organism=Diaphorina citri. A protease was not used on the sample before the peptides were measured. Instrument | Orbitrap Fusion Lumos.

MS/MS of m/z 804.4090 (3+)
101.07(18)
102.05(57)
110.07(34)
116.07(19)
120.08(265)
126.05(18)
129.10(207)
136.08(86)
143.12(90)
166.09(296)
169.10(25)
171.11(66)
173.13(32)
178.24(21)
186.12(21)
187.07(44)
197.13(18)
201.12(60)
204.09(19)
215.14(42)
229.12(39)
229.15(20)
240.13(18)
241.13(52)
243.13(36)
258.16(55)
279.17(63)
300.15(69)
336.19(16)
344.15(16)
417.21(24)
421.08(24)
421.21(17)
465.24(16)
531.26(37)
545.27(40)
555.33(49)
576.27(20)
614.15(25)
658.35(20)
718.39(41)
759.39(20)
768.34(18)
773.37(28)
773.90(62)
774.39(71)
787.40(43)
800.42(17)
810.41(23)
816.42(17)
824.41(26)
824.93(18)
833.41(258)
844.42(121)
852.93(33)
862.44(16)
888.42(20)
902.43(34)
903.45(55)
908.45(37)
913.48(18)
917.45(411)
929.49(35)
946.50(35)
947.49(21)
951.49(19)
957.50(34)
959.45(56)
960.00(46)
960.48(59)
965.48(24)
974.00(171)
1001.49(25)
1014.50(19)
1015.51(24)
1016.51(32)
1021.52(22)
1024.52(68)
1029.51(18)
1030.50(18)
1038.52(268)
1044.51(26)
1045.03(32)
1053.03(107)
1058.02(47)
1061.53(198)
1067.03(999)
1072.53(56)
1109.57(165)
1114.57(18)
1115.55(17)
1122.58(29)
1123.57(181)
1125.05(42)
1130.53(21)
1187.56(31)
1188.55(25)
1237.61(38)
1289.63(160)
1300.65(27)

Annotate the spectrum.
imm(E) 102.05, imm(F) 120.08, imm(Y) 136.08, int. GL-CO 143.12, y1 166.09, int. GL 171.11, int. SI-CO 173.13, int. GE 187.07, int. SI 201.12, int. EI-CO 215.14, int. DI 229.12, b2-NH3 241.13, int. EI 243.13, b2 258.16, y2 279.17, int. GEI 300.15, y3 336.19, int. DID 344.15, b7²⁺ 417.21, y4 465.24, b9²⁺ 531.26, b5 555.33, int. PSIYD 576.27, b6 718.39, b13²⁺ 773.90, b13²⁺+i 774.39, b14²⁺ 824.41, b7 833.41, b15-NH3²⁺ 844.42, b15²⁺ 852.93, b16-H2O²⁺ 908.45, b16²⁺ 917.45, b8 946.50, b17-NH3²⁺ 965.48, b17²⁺ 974.00, y9 1021.52, b18-H2O²⁺ 1029.51, b18²⁺ 1038.52, b19-H2O²⁺ 1058.02, b9 1061.53, b19²⁺ 1067.03, b20-H2O²⁺ 1114.57, y10 1122.58, b20²⁺ 1123.57, y11 1237.61, b11 1289.63

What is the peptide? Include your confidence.
TRPSIYDIDIDTRTGEIEGLF
Confidence: near certain, 99%

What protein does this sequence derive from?
C-1-tetrahydrofolate synthase, cytoplasmic (LOC103507868, A0A3Q0IQA5), residues 754 to 774.